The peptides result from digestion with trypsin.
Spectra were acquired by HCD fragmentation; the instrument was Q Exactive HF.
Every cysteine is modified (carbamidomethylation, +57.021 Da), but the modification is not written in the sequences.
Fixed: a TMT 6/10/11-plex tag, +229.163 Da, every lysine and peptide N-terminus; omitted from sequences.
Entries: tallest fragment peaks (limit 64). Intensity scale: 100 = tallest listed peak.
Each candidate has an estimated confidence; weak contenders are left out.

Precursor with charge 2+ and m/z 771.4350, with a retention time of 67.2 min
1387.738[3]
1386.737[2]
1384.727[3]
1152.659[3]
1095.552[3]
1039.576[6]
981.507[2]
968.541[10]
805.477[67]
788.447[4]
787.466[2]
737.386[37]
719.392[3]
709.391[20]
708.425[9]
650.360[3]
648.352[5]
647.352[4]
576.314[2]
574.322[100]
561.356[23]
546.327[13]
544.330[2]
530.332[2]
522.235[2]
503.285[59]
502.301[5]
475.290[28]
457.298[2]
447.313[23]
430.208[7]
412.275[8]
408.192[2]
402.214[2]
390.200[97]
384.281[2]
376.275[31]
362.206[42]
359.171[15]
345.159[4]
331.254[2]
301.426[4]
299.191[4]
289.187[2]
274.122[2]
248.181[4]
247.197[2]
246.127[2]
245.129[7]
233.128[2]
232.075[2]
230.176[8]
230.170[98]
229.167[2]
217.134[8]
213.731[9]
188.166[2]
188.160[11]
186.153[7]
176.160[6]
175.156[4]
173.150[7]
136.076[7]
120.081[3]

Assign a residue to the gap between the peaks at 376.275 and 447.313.
A gap of 71.038 fits alanine (A), residue mass 71.037.

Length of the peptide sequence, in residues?
Peptide length = 9 residues.

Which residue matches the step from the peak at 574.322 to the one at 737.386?
The difference is 163.064, which corresponds to tyrosine (Y), residue mass 163.063.

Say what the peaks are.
{"120.081": "imm F", "136.076": "imm Y", "217.134": "PF-CO internal", "230.170": "whole tag", "245.129": "PF internal", "359.171": "PFN internal", "362.206": "a1", "376.275": "y1", "390.200": "b1", "408.192": "YPF internal", "430.208": "PFNA internal", "447.313": "y2", "475.290": "a2", "503.285": "b2", "522.235": "YPFN internal", "544.330": "y3-NH3", "546.327": "a3", "561.356": "y3", "574.322": "b3", "708.425": "y4", "709.391": "a4", "737.386": "b4", "788.447": "y5-NH3", "805.477": "y5", "968.541": "y6", "981.507": "b6", "1039.576": "y7", "1095.552": "b7", "1152.659": "y8"}

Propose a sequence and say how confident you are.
{"CIAYPFNAK": 0.99}

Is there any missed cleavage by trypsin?
Zero missed sites.

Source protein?
Calcium-dependent secretion activator 1 (Cadps, Q80TJ1), residues 126 to 134; it is shared, with other genes numbering 1.

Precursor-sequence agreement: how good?
A theoretical m/z of 771.4312 puts the error at +5.0 ppm.

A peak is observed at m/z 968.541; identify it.
m/z 968.541: y6, the last 6 residues (YPFNAK), charge 1+.